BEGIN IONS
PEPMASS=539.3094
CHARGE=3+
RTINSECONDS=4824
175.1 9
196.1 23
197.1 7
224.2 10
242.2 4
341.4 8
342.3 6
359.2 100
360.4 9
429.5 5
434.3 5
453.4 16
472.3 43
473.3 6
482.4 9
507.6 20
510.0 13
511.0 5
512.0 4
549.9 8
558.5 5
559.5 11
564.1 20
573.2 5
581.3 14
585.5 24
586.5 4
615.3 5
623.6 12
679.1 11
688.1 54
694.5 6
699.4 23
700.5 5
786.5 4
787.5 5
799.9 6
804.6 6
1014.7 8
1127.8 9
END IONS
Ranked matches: unassigned
Neutral mass: 1614.906 Da

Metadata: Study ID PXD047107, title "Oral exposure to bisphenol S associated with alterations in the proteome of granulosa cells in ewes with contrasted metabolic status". The biological source of the sample is Ovis aries. Cleaved with trypsin. Measured on LTQ Orbitrap Velos. Fragment m/z values are accurate only to about 0.5.